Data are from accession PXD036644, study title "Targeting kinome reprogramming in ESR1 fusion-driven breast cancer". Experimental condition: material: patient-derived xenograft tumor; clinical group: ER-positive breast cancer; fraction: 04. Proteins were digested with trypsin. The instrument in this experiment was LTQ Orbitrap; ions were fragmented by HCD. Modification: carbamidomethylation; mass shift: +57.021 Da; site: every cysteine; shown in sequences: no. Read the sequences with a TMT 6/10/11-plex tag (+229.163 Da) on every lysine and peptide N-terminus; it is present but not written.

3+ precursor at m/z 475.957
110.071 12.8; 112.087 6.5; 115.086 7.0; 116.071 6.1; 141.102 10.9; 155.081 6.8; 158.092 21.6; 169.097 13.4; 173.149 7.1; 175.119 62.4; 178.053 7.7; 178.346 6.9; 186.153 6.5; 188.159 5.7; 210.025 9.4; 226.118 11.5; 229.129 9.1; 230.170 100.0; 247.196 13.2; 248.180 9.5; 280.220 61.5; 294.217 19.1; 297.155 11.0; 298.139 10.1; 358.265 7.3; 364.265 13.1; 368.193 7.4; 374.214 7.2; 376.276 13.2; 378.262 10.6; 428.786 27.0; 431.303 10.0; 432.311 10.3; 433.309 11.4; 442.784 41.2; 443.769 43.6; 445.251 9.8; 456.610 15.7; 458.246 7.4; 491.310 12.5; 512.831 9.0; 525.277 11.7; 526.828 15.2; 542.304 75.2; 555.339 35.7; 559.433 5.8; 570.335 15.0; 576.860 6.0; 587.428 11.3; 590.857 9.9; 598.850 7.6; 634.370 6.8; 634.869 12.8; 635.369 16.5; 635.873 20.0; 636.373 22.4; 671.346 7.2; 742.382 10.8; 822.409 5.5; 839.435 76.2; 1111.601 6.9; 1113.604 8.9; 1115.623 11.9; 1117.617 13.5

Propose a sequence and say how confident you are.
#1 KPAEPAGAAR	very high

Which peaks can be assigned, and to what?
{"175.119": "y1", "374.214": "y4", "445.251": "y5", "542.304": "y6", "671.346": "y7", "742.382": "y8", "839.435": "y9", "587.428": "b1", "294.217": "b1 2+", "378.262": "b3 2+", "442.784": "b4 2+", "491.310": "b5 2+", "526.828": "b6 2+", "555.339": "b7 2+", "590.857": "b8 2+", "158.092": "y1-NH3", "229.129": "y2-NH3", "525.277": "y6-NH3", "822.409": "y9-NH3", "559.433": "a1", "141.102": "int. PA-CO", "169.097": "int. PA", "226.118": "int. PAG", "297.155": "int. PAGA", "298.139": "int. PAE", "368.193": "int. PAGAA", "112.087": "imm(R-NH3)", "230.170": "cleaved tag"}

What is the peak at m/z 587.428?
The peak at m/z 587.428 belongs to b1, i.e. the first residue (K), charge 1+.